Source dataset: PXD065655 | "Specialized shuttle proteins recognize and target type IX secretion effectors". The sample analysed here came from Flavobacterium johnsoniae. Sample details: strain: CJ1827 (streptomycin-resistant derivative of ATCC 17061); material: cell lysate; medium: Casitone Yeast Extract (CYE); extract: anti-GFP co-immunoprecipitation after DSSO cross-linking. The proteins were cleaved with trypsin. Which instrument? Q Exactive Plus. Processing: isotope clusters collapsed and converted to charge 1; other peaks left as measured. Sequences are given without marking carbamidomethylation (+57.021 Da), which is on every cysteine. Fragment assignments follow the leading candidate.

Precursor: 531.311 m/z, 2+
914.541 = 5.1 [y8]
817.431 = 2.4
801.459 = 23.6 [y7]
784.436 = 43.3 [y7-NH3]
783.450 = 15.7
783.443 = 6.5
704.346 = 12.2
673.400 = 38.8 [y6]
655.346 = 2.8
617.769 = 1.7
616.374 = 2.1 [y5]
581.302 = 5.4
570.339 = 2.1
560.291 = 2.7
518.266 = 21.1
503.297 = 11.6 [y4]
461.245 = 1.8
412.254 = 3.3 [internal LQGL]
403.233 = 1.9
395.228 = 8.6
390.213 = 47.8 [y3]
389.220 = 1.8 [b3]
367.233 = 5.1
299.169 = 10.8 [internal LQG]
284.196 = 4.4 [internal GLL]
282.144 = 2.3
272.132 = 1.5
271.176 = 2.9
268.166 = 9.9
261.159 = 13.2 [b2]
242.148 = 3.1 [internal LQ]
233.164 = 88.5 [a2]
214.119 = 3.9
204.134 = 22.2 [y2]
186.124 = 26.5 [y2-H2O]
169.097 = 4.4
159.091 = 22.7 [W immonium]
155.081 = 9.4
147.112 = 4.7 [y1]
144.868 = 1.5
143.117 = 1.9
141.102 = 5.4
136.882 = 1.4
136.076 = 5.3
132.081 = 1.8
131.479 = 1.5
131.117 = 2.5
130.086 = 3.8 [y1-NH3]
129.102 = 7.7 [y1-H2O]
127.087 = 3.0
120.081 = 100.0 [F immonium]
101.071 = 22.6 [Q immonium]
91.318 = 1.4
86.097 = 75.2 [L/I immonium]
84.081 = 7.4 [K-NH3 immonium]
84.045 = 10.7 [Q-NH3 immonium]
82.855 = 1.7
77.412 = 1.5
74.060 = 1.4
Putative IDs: {"FLQGLLWGK": 0.99}
Formula: C53H80N12O11; Cleavages seen: 8 of 8; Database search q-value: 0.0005; Residues the ladder does not order: none